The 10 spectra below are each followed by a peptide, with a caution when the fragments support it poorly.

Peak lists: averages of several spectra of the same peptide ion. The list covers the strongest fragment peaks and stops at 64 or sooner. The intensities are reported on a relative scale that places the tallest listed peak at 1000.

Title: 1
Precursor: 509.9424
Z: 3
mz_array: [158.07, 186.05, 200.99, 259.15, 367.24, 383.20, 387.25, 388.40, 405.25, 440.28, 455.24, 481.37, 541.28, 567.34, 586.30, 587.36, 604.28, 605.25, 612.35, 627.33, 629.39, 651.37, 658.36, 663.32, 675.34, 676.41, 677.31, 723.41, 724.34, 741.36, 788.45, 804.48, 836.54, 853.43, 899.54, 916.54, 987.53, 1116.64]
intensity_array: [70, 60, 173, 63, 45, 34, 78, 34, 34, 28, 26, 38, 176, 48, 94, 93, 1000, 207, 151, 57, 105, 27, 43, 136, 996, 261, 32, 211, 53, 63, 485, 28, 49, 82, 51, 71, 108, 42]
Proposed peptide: IANLEAQLAEAQTR
Conf.: fairly high
Calculated monoisotopic mass: 1526.8053 Da
Fragment ions: 604.28 y5 | 675.34 y6 | 788.45 y7 | 676.41 y6 iso1 | 723.41 b7-NH3 | 605.25 y5 iso1 | 541.28 b5 | 612.35 b6 | 663.32 y12-H2O²⁺ | 987.53 y9 | 586.30 y5-H2O | 853.43 b8 | 387.25 y3-NH3 | 916.54 y8 | 158.07 y1-NH3 | 259.15 y2-NH3 | 627.33 b12²⁺ | 724.34 b7-NH3 iso1 | 899.54 y8-NH3 | 836.54 b8-NH3 | 658.36 y6-NH3 | 1116.64 y10

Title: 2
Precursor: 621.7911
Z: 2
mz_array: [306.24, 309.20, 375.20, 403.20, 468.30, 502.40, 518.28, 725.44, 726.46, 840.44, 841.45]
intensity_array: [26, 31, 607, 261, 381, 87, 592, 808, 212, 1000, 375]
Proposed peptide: Q[Gln->pyro-Glu]AGYDASVSHPK
Conf.: fairly high
Calculated monoisotopic mass: 1241.5677 Da | Protein match: Copper-exporting P-type ATPase (copA, Q59385) | Residues: 58-69 | Organism: Escherichia coli
Fragment ions: 840.44 y8 | 725.44 y7 | 375.20 a4 | 518.28 b5 | 468.30 y4 | 841.45 y8 iso1 | 403.20 b4 | 726.46 y7 iso1 | 502.40 y9²⁺

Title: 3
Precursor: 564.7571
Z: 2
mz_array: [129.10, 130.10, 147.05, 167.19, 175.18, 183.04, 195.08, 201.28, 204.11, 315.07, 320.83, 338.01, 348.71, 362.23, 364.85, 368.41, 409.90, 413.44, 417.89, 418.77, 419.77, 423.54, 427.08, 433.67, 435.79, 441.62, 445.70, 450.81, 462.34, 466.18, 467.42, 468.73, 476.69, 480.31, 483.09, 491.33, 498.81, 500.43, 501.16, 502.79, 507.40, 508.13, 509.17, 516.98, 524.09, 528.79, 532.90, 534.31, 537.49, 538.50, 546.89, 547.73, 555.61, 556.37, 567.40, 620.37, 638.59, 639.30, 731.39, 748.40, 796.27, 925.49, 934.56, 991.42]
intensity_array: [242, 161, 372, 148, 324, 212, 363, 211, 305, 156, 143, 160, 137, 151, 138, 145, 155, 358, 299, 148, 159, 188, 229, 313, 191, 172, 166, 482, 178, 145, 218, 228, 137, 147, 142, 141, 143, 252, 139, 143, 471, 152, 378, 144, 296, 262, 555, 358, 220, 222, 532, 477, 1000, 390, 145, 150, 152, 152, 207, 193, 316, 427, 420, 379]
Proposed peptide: HGWQGTEEGK
Conf.: high
Calculated monoisotopic mass: 1127.4996 Da | Protein match: Glutathione-regulated potassium-efflux system protein KefC (kefC, P03819) | Residues: 596-605 | Organism: Escherichia coli
Fragment ions: 555.61 precursor-H2O²⁺ | 925.49 b8 | 934.56 y8 | 991.42 y9 | 509.17 b4 | 147.05 y1 | 195.08 b2 | 796.27 b7 | 204.11 y2 | 129.10 y1-H2O | 748.40 y7 | 462.34 y4 | 639.30 a6 | 620.37 y6

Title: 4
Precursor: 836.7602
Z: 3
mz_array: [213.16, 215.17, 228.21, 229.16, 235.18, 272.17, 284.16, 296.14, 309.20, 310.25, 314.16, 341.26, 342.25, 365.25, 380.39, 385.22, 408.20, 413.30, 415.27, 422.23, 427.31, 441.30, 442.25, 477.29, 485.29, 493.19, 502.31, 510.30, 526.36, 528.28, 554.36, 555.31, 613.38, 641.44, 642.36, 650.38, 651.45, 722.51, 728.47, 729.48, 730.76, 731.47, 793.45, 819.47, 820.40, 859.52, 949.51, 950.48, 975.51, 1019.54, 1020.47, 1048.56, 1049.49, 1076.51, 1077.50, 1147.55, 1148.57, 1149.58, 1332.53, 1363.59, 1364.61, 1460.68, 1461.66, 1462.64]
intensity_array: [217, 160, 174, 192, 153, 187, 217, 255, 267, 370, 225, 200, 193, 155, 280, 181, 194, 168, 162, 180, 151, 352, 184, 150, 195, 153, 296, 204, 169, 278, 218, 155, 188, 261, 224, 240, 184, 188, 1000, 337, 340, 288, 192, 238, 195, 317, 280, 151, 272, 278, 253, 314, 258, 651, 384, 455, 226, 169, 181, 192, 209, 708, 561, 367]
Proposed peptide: PVLMLSPGPGVPSEAGC[Carbamidomethyl]MPELLTR
Conf.: high
Calculated monoisotopic mass: 2507.2586 Da | Protein match: Bifunctional protein TrpGD (trpGD, P00904) | Residues: 50-73 | Organism: Escherichia coli
Fragment ions: 728.47 y6 | 1460.68 y13 | 1076.51 y9 | 1461.66 y13 iso1 | 1147.55 y10 | 1077.50 y9 iso1 | 310.25 b3 | 441.30 b4 | 730.76 y13²⁺ | 729.48 y6 iso1 | 859.52 y7 | 1048.56 b11 | 502.31 y4 | 949.51 b10 | 1019.54 y8 | 641.44 b6 | 1049.49 b11 iso1 | 1148.57 y10 iso1 | 554.36 b5 | 510.30 y8²⁺ | 485.29 y4-NH3 | 1363.59 y12 | 613.38 y5-H2O or a6 | 526.36 a5 | 413.30 a4 | 950.48 b10 iso1

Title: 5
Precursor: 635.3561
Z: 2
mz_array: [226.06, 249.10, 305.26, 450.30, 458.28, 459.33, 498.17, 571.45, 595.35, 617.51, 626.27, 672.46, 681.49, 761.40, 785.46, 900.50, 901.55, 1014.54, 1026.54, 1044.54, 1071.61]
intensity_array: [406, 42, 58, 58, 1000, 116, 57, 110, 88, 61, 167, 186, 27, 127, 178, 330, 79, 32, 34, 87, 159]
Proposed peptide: AQGLDLTIPVDK
Conf.: fairly high
Calculated monoisotopic mass: 1268.6976 Da | Protein match: Alpha-2-macroglobulin (yfhM, P76578) | Residues: 805-816 | Organism: Escherichia coli
Fragment ions: 458.28 y4 | 900.50 y8 | 672.46 y6 | 785.46 y7 | 626.27 precursor-H2O²⁺ | 459.33 y4 iso1 | 571.45 y5 | 901.55 y8 iso1 | 681.49 b7-H2O

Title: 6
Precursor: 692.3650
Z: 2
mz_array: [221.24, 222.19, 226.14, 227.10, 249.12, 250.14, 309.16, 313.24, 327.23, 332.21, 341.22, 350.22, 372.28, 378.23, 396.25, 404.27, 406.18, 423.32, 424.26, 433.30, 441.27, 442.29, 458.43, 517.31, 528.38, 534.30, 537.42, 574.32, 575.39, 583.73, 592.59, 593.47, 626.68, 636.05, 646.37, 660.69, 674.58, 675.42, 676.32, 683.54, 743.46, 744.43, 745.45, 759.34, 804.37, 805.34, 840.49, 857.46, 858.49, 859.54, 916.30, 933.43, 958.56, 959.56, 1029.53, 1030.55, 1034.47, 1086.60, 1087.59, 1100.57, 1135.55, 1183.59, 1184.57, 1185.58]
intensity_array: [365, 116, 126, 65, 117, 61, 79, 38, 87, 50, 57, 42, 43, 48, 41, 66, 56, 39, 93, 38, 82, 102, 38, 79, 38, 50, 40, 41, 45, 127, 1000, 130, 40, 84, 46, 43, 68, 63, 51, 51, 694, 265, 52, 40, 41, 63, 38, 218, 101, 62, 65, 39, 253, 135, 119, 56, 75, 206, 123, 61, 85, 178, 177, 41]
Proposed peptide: ISPGATNPELTQR
Conf.: high
Calculated monoisotopic mass: 1382.7154 Da | Protein match: Leucine-specific-binding protein (livK, P04816) | Residues: 120-132 | Organism: Escherichia coli
Fragment ions: 592.59 y11²⁺ | 743.46 y6 | 744.43 y6 iso1 | 958.56 y8 | 857.46 y7 | 1086.60 y10 | 1183.59 y11 | 959.56 y8 iso1 | 1087.59 y10 iso1 | 1029.53 y9 | 858.49 y7 iso1 | 327.23 a4 | 636.05 y12²⁺ | 517.31 y4 | 404.27 y3 | 1030.55 y9 iso1 | 683.54 precursor-H2O²⁺ | 646.37 y5 | 372.28 y6²⁺ | 840.49 y7-NH3

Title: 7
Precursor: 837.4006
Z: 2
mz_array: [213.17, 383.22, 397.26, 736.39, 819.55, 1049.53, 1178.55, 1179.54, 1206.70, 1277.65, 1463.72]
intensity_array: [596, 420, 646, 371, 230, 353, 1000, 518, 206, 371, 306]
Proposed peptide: LPDAVEEAIEAEMEK
Conf.: fairly high
Calculated monoisotopic mass: 1672.7866 Da | Protein match: Phosphoglucosamine mutase (glmM, P31120) | Residues: 121-135 | Organism: Escherichia coli
Fragment ions: 1178.55 y10 | 397.26 b4 | 1179.54 y10 iso1 | 736.39 y6 | 1277.65 y11 | 1049.53 y9 | 1463.72 y13

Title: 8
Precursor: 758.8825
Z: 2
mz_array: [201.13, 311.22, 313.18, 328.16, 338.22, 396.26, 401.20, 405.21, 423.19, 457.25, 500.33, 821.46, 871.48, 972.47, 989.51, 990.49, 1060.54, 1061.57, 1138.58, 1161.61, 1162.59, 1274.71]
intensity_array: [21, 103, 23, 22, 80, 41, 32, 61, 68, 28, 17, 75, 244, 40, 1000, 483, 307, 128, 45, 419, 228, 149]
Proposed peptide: QNLTAPATMIDWR
Conf.: fairly high
Calculated monoisotopic mass: 1515.7504 Da | Protein match: Xaa-Pro aminopeptidase (pepP, P15034) | Residues: 155-167 | Organism: Escherichia coli
Fragment ions: 989.51 y8 | 990.49 y8 iso1 | 1161.61 y10 | 1060.54 y9 | 1162.59 y10 iso1 | 1274.71 y11 | 1061.57 y9 iso1 | 338.22 b3-H2O | 821.46 y6 | 1138.58 b11-H2O | 972.47 y8-NH3 | 457.25 b4 | 328.16 a3 | 500.33 a5

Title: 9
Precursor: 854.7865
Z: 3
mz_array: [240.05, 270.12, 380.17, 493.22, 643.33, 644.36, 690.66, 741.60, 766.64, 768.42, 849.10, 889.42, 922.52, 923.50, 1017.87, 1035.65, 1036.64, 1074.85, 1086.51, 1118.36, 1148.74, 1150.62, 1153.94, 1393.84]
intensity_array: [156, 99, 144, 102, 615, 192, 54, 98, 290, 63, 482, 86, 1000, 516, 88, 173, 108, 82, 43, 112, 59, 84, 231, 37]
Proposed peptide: QQASIGTQIDKDELLPGDLVFFK
Conf.: fairly high
Calculated monoisotopic mass: 2561.3377 Da | Protein match: Probable endopeptidase NlpC (nlpC, P23898) | Residues: 84-106 | Organism: Escherichia coli
Fragment ions: 922.52 y8 | 643.33 b12²⁺ | 923.50 y8 iso1 | 849.10 precursor-H2O³⁺ | 1153.94 y21²⁺ | 1035.65 y9 | 240.05 b2-NH3 | 1118.36 y20²⁺ | 1036.64 y9 iso1 | 1017.87 y18²⁺ | 889.42 b17-H2O²⁺ or b17-NH3²⁺ | 1074.85 y19²⁺ | 768.42 y6 | 1148.74 y10

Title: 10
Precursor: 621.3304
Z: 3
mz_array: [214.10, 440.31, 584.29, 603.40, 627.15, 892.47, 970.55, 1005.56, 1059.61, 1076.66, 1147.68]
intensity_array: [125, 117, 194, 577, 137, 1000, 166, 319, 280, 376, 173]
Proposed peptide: NSNSAQIAANYLQQIVK
Conf.: low
Fragment ions: 1076.66 y9 | 1005.56 y8 | 1059.61 y9-NH3 | 584.29 b6-H2O | 1147.68 y10

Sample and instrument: This sample is of Escherichia coli origin. The technique used to fragment the peptides was HCD. Fragment tolerance: 0.5 m/z.